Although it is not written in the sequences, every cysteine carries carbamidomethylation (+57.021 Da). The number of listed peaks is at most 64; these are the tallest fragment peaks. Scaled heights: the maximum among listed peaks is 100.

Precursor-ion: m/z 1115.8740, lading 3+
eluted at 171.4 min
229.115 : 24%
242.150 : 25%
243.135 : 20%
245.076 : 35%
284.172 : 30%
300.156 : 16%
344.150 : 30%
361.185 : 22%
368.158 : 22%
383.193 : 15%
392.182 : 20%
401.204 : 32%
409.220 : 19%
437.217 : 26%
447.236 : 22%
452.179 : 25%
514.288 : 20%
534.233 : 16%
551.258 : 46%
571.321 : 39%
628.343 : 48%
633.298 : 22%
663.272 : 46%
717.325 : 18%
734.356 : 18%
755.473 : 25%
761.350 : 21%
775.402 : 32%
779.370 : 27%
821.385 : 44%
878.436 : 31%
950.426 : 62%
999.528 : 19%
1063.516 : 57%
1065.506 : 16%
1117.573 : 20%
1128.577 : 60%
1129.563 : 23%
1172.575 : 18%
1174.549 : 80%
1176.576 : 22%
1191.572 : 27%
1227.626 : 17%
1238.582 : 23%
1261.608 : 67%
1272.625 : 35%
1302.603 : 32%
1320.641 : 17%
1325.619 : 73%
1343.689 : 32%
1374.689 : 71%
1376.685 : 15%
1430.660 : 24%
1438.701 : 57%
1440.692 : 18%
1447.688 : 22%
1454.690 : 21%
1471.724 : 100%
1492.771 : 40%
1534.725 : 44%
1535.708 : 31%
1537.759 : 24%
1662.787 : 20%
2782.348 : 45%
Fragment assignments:
284.172	y(2)
447.236	y(3)
633.298	y(5)
734.356	y(6)
821.385	y(7)
950.426	y(8)
1063.516	y(9)
1191.572	y(10)
1447.688	y(12)
1534.725	y(13)
1662.787	y(14)
300.156	b(3)
401.204	b(4)
514.288	b(5)
755.473	b(7)
999.528	b(9)
1128.577	b(10)
1471.724	b(13)
717.325	y(6)-NH3
1174.549	y(10)-NH3
1302.603	y(11)-NH3
1430.660	y(12)-NH3
383.193	b(4)-H2O
1454.690	b(13)-NH3
242.150	int(LQ)
243.135	int(LE)
245.076	int(ED)
Sequence: IADTLKLEDEVEDVLQSQQQLESTADYHK
Conf.: fairly confident, 90%
Modified residues: none | Elemental formula: C143H229N37O55 | Calculated mass: 3344.6260 Da | Mass error: -7.7 ppm | Intensity explained: 44% | Bond coverage: 18 of 28 | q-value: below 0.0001

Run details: Material from Schistosoma mansoni was analysed. Sample details: material: male posterior third (back end); time: adult, 45 days after mouse infection; sex: male. Proteolysis: trypsin.